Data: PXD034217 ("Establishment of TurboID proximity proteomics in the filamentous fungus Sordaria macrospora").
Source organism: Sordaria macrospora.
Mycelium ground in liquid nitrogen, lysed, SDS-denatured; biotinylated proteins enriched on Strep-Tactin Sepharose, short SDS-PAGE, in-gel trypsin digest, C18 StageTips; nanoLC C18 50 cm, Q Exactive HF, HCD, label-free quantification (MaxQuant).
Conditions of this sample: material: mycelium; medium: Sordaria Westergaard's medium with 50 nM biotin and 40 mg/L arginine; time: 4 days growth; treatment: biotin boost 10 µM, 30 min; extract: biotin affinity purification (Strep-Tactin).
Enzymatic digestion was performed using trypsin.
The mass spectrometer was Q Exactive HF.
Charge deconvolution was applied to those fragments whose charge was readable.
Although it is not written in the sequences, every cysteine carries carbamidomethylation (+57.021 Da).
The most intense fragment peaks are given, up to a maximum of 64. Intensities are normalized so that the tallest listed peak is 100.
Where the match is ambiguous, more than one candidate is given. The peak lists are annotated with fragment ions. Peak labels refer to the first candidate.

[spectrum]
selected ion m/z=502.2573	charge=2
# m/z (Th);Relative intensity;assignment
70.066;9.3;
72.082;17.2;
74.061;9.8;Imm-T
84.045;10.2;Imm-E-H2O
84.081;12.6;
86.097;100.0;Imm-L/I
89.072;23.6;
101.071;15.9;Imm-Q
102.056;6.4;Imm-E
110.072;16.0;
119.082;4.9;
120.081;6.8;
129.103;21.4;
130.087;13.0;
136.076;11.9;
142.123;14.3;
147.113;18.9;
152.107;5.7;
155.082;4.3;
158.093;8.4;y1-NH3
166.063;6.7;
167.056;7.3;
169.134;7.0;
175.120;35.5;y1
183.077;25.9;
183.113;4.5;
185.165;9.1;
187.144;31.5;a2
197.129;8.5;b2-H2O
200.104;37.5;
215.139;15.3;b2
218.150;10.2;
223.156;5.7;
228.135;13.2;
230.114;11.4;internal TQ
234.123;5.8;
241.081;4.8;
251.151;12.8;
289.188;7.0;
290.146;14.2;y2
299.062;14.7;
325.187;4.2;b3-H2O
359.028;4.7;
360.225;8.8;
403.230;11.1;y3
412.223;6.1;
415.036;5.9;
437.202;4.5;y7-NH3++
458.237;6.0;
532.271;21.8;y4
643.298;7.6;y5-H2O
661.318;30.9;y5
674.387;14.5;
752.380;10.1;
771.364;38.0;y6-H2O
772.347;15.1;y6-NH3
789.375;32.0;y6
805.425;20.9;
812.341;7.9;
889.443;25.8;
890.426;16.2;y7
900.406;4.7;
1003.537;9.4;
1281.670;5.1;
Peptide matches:
  LTQEEIDR, probability 0.99
Molecular formula: C41H70N12O17 | Calculated mass: 1002.4982 Da | Mass error: +1.8 ppm | Share of listed intensity explained: 48% | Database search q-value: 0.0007 | From protein: Endoplasmic reticulum chaperone BiP (SMACR_06157, A0A8S8ZYZ2) | Protein positions: 543-550 | Protein's organism: Sordaria macrospora | Neutral mass: 1002.500 Da